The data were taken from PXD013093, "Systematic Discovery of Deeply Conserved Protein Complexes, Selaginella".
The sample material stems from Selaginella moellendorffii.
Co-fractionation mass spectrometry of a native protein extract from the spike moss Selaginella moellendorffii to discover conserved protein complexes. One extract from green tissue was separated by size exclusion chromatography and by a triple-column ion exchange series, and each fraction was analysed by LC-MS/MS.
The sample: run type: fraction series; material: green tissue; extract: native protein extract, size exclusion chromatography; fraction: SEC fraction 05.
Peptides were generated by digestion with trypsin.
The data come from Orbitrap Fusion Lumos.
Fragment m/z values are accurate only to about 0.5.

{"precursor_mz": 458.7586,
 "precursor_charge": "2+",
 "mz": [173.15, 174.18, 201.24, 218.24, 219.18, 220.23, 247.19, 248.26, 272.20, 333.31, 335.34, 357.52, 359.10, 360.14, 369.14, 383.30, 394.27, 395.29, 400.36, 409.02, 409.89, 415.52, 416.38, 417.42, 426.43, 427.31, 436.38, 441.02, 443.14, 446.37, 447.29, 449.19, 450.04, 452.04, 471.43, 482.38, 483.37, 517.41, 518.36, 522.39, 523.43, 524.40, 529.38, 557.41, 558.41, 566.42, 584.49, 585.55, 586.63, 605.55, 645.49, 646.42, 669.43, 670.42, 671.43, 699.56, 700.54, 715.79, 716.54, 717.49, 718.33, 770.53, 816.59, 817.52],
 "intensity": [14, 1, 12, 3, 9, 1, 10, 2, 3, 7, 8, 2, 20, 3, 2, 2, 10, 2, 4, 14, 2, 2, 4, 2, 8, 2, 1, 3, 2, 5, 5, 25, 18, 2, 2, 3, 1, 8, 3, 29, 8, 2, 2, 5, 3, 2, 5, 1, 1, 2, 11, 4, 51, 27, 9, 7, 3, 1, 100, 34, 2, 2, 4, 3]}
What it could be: {"SIAQALDAK": "firm, 99%"}
Mods: none; Molecular formula: C39H69N11O14; Theoretical neutral mass: 915.5025 Da; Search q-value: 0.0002; Stretches of unproven order: S1-I2
Ions assigned: y2 = 218.24 | y3 = 333.31 | y4 = 446.37 | y5 = 517.41 | y6 = 645.49 | y7 = 716.54 | y7 2+ = 359.10 | b2 = 201.24 | b3 = 272.20 | b4 = 400.36 | b5 = 471.43 | b6 = 584.49 | b8 = 770.53 | a2 = 173.15 | y5 isotope = 518.36 | b6 isotope = 585.55 | y6 isotope = 646.42 | y7 isotope = 717.49